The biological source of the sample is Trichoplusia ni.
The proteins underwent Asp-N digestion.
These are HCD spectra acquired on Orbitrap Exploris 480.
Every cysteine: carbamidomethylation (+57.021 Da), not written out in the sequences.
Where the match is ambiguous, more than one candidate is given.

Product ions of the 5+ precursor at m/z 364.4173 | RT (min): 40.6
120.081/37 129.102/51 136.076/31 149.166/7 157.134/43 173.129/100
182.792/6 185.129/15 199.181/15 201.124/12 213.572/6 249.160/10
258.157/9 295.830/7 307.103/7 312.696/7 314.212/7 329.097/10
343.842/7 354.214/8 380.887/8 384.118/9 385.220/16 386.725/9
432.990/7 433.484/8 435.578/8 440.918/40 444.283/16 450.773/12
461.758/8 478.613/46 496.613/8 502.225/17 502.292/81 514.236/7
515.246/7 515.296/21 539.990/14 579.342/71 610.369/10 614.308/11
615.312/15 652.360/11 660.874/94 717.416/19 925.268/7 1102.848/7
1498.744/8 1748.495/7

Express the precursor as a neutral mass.
With 1.00728 as the proton mass, (m/z − 1.00728) × 5 = 1817.050 Da.

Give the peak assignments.
258.157 (y4^2); 386.725 (y6^2 +KE); 450.773 (y7^2 +K); 579.342 (y9^2 +KE); 660.874 (y10^2 +Y); 440.918 (y10^3); 717.416 (y11^2 +L); 478.613 (y11^3); 502.292 (y12^3 +A); 539.990 (y13^3 +L); 201.124 (b2 +SL); 314.212 (b3 +L); 652.360 (y10-NH3^2); 173.129 (a2); 157.134 (LA-CO internal); 185.129 (LA internal); 136.076 (immonium Y)

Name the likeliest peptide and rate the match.
SLLALYKEKKERPRS
Conf.: almost certain, 99%

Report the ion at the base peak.
The peak at m/z 173.129 belongs to a2, i.e. the first 2 residues (SL), charge 1+, minus CO.

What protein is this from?
Small ribosomal subunit protein uS12 (LOC113494599, A0A7E5VKI7), residues 129 to 143.